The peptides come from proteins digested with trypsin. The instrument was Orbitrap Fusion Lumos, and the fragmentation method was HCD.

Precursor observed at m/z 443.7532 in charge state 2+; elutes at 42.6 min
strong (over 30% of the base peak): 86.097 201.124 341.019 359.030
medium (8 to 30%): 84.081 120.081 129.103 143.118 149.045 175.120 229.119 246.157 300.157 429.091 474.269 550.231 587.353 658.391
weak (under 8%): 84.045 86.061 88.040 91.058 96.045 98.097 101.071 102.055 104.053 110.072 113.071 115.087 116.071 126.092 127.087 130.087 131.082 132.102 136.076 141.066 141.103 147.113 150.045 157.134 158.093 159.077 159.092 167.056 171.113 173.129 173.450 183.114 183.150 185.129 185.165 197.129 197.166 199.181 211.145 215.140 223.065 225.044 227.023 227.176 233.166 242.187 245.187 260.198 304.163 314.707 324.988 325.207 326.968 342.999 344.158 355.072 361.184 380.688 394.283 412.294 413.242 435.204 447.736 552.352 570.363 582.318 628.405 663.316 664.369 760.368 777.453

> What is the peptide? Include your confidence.
- DLALLDAR | 98%

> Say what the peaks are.
201.124,a2+
86.097,L/I immonium
246.157,y2+
658.391,y6+
229.119,b2+
587.353,y5+
474.269,y4+
300.157,b3+
175.120,y1+
361.184,y3+
88.040,a1+
158.093,y1-NH3+
344.158,y3-NH3+
413.242,b4+

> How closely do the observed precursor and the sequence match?
Calc. m/z 443.7533, error -0.2 ppm.

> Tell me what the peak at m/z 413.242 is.
m/z 413.242, ion b4+, the first 4 residues (DLAL), charge 1+.